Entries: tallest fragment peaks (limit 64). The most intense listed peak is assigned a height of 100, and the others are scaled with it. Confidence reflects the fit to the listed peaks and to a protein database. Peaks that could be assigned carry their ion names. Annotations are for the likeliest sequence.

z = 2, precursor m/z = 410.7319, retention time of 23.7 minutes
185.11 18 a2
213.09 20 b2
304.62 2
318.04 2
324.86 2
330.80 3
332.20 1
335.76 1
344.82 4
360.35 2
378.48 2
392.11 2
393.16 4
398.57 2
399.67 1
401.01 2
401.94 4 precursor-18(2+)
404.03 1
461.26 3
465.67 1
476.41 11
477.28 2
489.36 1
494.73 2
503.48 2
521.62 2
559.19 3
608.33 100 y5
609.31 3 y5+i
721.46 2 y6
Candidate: VIFEANK (0.98)
Mods: none | Calculated monoisotopic mass: 819.4491 Da | Error: +0.2 ppm | Share of listed intensity explained: 72% | Bond coverage: 2 of 6 | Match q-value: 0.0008 | Precursor neutral mass: 819.449 Da | Residues the ladder does not order: F3-K7

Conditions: Sample conditions: run type: fraction series; organism: Methanosaeta and Candidatus Velamenicoccus archaeovorus (enrichment culture); material: cells; medium: methanogenic medium with limonene as carbon source; extract: 10 000 S pellet (10kS cells); fraction: gel slice 10. The protease used was trypsin. Recorded with CID fragmentation (instrument: LTQ Orbitrap Velos). Fragment m/z values are accurate only to about 0.5.